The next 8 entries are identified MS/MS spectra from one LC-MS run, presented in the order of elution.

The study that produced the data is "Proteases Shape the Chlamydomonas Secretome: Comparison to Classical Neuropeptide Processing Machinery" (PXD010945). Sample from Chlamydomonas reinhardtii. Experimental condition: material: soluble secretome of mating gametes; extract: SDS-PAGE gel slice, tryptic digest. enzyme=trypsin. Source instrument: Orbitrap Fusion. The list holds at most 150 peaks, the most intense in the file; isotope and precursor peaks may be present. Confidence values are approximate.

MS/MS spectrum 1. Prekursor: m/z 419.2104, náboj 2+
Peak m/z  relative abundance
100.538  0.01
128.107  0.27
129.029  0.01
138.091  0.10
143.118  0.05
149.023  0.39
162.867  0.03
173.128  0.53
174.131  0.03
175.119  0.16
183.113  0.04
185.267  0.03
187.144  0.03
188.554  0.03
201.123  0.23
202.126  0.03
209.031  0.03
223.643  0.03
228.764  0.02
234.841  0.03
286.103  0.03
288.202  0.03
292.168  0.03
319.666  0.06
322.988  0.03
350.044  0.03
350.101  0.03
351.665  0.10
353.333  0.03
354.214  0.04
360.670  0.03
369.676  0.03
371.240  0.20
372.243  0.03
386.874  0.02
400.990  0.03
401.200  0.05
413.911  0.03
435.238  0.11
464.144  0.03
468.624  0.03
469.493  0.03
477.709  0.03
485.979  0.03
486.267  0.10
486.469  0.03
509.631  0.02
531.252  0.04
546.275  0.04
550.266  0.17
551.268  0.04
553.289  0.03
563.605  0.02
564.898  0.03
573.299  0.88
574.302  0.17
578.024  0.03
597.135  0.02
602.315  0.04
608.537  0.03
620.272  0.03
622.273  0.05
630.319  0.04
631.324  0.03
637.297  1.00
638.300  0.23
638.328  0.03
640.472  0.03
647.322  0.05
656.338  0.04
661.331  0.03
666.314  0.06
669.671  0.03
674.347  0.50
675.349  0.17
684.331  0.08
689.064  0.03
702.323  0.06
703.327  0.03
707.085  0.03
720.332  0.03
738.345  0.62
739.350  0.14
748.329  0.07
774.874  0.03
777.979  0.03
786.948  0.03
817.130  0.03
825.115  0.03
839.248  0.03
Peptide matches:
* VTSDM(+15.99)LR [99%]
Modified residues: oxidation on M5; Monoisotopic mass: 836.4062 Da; Precursor error: +0.1 ppm; Intensity explained: 66%; Residues whose order the peaks leave open: none
Ion assignments:
ion	m/z
a2	173.128
a2 isotope	174.131
y1	175.119
b2-H2O	183.113
b2	201.123
b2 isotope	202.126
y2	288.202
internal SDM(+15.99)	350.101
y6-H2O++	360.670
y6++	369.676
y3-CH4SO	371.240
y3-CH4SO isotope	372.243
y3	435.238
y4-CH4SO	486.267
y4	550.266
y4 isotope	551.268
y5-CH4SO	573.299
y5-CH4SO isotope	574.302
y5-NH3	620.272
y5	637.297
y5 isotope	638.300
y6-CH4SO	674.347
y6-CH4SO isotope	675.349
y6-H2O	720.332
y6	738.345
y6 isotope	739.350

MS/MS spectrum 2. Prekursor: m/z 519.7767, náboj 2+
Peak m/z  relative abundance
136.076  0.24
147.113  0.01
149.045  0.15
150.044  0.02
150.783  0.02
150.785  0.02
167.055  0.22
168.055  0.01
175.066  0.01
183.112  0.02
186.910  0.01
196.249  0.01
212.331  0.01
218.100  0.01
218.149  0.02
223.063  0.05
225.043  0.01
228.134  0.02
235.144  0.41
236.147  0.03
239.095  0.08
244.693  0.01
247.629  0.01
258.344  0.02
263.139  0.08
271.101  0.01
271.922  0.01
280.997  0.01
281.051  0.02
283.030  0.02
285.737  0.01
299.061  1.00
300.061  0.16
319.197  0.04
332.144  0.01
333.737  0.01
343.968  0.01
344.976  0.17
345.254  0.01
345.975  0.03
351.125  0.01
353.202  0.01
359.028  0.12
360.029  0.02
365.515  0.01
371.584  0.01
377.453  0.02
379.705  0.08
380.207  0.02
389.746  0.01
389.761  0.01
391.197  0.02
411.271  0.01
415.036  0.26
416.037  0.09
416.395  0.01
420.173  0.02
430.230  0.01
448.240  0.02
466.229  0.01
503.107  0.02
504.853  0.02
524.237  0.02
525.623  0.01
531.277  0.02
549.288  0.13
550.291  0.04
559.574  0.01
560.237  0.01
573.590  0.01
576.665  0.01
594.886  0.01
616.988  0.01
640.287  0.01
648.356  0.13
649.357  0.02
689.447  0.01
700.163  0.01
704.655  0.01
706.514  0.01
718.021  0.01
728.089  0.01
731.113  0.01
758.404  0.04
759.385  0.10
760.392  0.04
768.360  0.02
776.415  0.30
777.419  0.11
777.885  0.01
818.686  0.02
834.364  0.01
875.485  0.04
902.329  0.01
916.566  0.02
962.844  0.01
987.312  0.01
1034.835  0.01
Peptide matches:
* YVQVTETAK [99%]
Modified residues: none; Monoisotopic mass: 1037.5393 Da; Precursor error: -0.5 ppm; Intensity explained: 38%; Source protein: Clathrin heavy chain (CHLRE_02g101400v5, A0A2K3E2B8); Residues whose order the peaks leave open: none
Ion assignments:
ion	m/z
imm(Y)	136.076
y1	147.113
y2	218.149
a2	235.144
a2 isotope	236.147
b2	263.139
y3	319.197
internal TET	332.144
y7-H2O++	379.705
y7-H2O++ isotope	380.207
b3	391.197
y4-H2O	430.230
y4	448.240
y5-H2O	531.277
y5	549.288
y5 isotope	550.291
y6	648.356
y6 isotope	649.357
y7-H2O	758.404
y7-NH3	759.385
y7-NH3 isotope	760.392
y7	776.415
y7 isotope	777.419
y8	875.485

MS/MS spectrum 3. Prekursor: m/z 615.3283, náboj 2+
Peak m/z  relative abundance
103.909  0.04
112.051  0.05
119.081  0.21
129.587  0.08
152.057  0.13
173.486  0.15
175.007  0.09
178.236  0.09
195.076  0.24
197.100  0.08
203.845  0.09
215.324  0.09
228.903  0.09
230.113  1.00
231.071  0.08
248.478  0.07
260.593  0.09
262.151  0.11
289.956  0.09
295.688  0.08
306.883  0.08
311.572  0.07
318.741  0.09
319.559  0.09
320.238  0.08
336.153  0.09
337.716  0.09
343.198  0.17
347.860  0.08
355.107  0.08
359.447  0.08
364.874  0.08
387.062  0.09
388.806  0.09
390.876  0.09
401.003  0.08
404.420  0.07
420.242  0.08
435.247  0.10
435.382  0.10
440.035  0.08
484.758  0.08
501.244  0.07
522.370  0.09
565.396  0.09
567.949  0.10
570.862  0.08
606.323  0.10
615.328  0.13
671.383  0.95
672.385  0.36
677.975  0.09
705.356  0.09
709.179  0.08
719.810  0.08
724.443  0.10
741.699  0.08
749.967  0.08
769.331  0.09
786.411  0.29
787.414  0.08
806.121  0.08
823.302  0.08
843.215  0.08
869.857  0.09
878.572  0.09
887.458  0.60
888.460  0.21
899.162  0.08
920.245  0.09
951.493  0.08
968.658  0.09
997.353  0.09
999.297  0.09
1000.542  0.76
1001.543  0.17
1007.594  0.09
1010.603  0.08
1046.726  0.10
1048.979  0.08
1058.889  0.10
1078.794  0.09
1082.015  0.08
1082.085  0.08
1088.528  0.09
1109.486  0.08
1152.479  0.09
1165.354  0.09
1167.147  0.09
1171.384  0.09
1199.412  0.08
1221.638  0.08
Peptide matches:
* TQLTDPATGAVR [90%]
Modified residues: none; Monoisotopic mass: 1228.6412 Da; Precursor error: +0.7 ppm; Intensity explained: 40%; Source protein: Uncharacterized protein (CHLRE_12g522450v5, A8J5T5); Residues whose order the peaks leave open: T1-Q2, P6-R12
Ion assignments:
ion	m/z
b2	230.113
b3	343.198
p-H2O++	606.323
p++	615.328
y7	671.383
y7 isotope	672.385
y8	786.411
y8 isotope	787.414
y9	887.458
y9 isotope	888.460
y10	1000.542
y10 isotope	1001.543

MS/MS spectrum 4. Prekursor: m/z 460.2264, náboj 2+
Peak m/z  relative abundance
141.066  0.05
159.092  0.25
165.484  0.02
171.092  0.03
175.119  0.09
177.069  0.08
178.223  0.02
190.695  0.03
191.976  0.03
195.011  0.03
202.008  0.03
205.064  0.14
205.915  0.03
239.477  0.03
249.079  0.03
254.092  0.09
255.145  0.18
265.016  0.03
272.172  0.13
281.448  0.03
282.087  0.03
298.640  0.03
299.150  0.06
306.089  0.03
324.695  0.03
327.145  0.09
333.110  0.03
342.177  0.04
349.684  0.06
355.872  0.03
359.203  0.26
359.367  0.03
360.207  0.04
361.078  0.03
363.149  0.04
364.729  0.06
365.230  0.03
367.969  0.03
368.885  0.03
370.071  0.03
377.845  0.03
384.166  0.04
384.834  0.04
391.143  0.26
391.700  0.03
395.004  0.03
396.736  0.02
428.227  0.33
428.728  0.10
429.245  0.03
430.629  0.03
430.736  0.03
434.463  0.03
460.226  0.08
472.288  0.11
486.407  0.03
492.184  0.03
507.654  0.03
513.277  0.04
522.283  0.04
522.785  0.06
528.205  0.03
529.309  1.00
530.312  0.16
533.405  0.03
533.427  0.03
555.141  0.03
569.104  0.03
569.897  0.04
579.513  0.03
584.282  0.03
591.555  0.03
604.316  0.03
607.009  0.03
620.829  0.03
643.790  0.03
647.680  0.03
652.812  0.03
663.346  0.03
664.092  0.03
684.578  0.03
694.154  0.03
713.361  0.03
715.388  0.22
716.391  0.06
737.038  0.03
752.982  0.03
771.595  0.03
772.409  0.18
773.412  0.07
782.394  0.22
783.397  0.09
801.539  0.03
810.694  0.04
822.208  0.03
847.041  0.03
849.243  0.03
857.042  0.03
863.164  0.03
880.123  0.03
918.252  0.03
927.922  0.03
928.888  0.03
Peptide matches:
* M(+15.99)GWGISPR [99%]
Modified residues: oxidation on M1; Monoisotopic mass: 918.4382 Da; Precursor error: +0.1 ppm; Intensity explained: 61%; Source protein: Serine/threonine-protein phosphatase (CHLRE_09g391023v5, A0A2K3DE67); Residues whose order the peaks leave open: none
Ion assignments:
ion	m/z
b2-CH4SO	141.066
imm(W)	159.092
y1	175.119
a2	177.069
b2	205.064
y2-NH3	255.145
y2	272.172
b3-CH4SO	327.145
y3-NH3	342.177
y6-NH3++	349.684
y3	359.203
y3 isotope	360.207
a3	363.149
b4-CH4SO	384.166
b3	391.143
p-CH4SO++	428.227
p-CH4SO++ isotope	428.728
p++	460.226
y4	472.288
y5	529.309
y5 isotope	530.312
b6-CH4SO	584.282
y6	715.388
y6 isotope	716.391
y7	772.409
y7 isotope	773.412

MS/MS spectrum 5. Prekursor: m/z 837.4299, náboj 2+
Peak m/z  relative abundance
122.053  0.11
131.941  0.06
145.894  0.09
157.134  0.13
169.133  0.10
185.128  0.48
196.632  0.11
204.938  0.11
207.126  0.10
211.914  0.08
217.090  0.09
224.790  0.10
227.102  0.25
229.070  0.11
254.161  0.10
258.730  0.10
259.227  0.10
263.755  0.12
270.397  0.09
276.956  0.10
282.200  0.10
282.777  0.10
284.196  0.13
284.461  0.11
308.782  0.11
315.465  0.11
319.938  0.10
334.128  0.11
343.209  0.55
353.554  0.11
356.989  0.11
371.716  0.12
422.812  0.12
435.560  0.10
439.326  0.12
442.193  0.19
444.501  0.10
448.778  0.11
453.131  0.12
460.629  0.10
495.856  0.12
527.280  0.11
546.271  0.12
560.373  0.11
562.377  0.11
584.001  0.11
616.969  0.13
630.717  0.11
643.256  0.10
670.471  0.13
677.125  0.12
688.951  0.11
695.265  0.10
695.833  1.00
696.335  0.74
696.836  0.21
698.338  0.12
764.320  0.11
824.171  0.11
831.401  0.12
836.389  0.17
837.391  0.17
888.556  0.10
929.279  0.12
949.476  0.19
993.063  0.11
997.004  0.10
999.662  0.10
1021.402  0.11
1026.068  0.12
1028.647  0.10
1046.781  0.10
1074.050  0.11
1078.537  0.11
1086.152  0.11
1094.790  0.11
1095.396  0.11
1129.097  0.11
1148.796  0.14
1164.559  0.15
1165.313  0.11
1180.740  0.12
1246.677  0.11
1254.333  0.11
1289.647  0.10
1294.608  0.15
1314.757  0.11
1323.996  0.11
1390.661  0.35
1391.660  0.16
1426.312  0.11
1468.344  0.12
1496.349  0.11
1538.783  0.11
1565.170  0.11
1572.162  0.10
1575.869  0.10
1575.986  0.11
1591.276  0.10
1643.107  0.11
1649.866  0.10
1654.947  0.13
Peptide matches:
* LAVPESQIQYSDPAR [90%]
Modified residues: none; Monoisotopic mass: 1672.8420 Da; Precursor error: +1.9 ppm; Intensity explained: 30%; Source protein: Cytochrome P450 (CHLRE_01g007950v5, A0A2K3E587); Residues whose order the peaks leave open: L1-A2, P4-E5, S6-Q7, I8-D12, P13-R15
Ion assignments:
ion	m/z
a2	157.134
b2	185.128
b3	284.196
y3	343.209
internal PESQ	442.193
y12++	695.833
y12++ isotope	696.335
y12++ 2nd isotope	696.836
y8	949.476
y10	1164.559
y12	1390.661
y12 isotope	1391.660

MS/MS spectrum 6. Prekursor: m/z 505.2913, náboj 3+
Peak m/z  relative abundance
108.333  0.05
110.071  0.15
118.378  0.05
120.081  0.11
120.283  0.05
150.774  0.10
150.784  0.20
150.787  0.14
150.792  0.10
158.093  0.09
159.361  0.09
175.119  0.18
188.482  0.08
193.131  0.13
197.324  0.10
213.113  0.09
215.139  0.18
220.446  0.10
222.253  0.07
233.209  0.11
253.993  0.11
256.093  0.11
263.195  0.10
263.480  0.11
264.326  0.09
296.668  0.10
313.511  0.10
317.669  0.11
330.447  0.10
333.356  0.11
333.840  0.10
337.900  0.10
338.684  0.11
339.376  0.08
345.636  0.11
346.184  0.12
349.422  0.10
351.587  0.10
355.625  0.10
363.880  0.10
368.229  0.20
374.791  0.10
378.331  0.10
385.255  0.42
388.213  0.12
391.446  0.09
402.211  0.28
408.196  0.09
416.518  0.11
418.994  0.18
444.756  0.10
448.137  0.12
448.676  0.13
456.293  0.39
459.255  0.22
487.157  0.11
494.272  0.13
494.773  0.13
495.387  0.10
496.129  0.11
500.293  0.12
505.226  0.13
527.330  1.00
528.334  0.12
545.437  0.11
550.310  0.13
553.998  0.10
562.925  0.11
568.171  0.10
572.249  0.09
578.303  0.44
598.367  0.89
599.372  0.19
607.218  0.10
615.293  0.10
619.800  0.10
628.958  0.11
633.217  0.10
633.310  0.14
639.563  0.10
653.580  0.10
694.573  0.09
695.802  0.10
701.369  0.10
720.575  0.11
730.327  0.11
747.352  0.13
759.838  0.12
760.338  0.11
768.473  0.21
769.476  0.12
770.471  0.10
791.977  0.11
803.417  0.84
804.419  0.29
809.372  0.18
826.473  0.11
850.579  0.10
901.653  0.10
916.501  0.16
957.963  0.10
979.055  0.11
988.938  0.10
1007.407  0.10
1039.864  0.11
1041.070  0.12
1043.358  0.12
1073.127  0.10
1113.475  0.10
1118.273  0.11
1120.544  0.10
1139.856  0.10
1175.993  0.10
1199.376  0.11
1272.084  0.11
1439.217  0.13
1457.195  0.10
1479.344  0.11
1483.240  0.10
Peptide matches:
* QAHAGLPAGLAAAPLR [98%]
Modified residues: none; Monoisotopic mass: 1512.8525 Da; Precursor error: -0.3 ppm; Intensity explained: 39%; Source protein: Uncharacterized protein (CHLRE_11g482001v5, A0A2K3D8S7); Residues whose order the peaks leave open: Q1-A4, G5-L6, P7-A8, P14-L15
Ion assignments:
ion	m/z
imm(H)	110.071
y1-NH3	158.093
y1	175.119
y3++	193.131
y3-NH3	368.229
y3	385.255
b9++	402.211
b4	408.196
y4	456.293
b11++	494.272
b11++ isotope	494.773
y5	527.330
y5 isotope	528.334
a6	550.310
b6	578.303
y6	598.367
y6 isotope	599.372
y8	768.473
y8 isotope	769.476
b9	803.417
b9 isotope	804.419
b10	916.501

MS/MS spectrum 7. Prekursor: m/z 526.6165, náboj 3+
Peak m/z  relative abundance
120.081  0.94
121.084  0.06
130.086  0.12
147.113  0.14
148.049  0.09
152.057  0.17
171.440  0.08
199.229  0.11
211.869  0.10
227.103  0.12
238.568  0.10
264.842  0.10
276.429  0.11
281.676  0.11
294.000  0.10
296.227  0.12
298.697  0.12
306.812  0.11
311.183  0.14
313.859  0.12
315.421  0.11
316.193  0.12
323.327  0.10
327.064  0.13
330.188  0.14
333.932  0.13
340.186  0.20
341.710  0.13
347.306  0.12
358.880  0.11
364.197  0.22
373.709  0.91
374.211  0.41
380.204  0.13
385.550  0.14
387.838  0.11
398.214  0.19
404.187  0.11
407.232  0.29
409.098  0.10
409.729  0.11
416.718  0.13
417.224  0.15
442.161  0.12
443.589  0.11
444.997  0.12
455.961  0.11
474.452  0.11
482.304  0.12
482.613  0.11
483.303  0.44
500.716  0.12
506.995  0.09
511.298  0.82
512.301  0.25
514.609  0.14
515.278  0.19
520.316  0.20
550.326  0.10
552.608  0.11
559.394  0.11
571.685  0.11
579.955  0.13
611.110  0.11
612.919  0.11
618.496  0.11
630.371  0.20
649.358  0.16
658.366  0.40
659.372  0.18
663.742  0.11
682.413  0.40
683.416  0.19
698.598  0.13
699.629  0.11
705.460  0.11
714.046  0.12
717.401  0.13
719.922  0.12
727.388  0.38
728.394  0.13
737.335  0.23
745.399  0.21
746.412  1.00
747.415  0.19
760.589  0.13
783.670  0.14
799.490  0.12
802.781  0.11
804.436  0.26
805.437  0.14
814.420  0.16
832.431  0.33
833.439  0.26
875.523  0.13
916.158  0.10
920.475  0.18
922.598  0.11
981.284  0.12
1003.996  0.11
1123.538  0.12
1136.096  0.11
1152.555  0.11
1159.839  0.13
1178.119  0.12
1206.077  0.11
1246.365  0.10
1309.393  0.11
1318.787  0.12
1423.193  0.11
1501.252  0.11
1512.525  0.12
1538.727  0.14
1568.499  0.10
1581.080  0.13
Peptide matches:
* RPGSIFSSPELLM(+15.99)K [99%]
Modified residues: oxidation on M13; Monoisotopic mass: 1576.8283 Da; Precursor error: -0.4 ppm; Intensity explained: 55%; Source protein: STI1 domain-containing protein (CHLRE_03g189950v5, A0A2K3DY96); Residues whose order the peaks leave open: R1-G3, L12-M13
Ion assignments:
ion	m/z
imm(F)	120.081
imm(F) isotope	121.084
y1-NH3	130.086
y1	147.113
internal PE	227.103
b3	311.183
internal PEL	340.186
y6-CH4SO++	341.710
b7-H2O++	364.197
y6++	373.709
internal LLM(+15.99)	374.211
b4-H2O	380.204
b4	398.214
y3	407.232
b8++	416.718
y7++	417.224
a5	483.303
b5	511.298
b5 isotope	512.301
y4	520.316
a6	630.371
y5	649.358
b6	658.366
b6 isotope	659.372
y6-CH4SO	682.413
y6-CH4SO isotope	683.416
a7	717.401
b7-H2O	727.388
b7-H2O isotope	728.394
b7	745.399
y6	746.412
y6 isotope	747.415
a8	804.436
a8 isotope	805.437
b8-H2O	814.420
b8	832.431
b8 isotope	833.439
y8	920.475

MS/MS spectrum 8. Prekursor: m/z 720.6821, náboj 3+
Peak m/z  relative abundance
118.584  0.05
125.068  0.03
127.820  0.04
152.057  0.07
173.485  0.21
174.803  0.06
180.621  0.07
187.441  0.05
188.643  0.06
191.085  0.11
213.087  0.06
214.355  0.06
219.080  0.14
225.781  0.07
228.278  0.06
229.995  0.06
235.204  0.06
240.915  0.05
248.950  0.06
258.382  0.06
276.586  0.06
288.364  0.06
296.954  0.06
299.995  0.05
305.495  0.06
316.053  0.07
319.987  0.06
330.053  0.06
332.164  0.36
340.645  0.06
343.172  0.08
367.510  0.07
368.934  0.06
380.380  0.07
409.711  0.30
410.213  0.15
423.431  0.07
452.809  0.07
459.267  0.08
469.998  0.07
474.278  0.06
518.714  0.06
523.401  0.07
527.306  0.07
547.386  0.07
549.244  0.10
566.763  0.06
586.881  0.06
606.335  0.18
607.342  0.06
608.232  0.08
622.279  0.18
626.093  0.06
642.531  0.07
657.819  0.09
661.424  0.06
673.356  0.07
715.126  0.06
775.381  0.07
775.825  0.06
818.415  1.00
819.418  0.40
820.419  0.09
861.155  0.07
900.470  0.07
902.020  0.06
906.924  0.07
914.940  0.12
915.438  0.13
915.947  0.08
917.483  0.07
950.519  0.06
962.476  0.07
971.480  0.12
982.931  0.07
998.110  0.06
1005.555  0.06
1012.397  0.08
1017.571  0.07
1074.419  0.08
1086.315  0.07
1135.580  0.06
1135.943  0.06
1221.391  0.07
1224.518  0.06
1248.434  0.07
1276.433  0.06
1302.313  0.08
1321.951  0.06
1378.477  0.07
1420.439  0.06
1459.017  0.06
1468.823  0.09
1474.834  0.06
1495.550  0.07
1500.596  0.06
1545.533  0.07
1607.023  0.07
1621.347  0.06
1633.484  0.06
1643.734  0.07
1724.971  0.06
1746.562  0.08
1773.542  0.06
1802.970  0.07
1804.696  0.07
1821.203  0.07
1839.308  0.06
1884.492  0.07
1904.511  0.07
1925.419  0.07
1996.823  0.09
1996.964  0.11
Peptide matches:
* M(+15.99)AIWGNHSTTQVPDFVNAR [90%]
Modified residues: oxidation on M1; Monoisotopic mass: 2159.0218 Da; Precursor error: +1.2 ppm; Intensity explained: 38%; Residues whose order the peaks leave open: M1-A2, W4-Q11, P13-D14, V16-R19
Ion assignments:
ion	m/z
a2	191.085
b2	219.080
b3	332.164
y3-NH3	343.172
y7++	409.711
y7++ isotope	410.213
y4	459.267
b10-H2O++	549.244
y5	606.335
y5 isotope	607.342
b11++	622.279
y7	818.415
y7 isotope	819.418
y7 2nd isotope	820.419
y16++	914.940
y16++ isotope	915.438
y16++ 2nd isotope	915.947
y8	917.483
y17-H2O++	962.476
y17++	971.480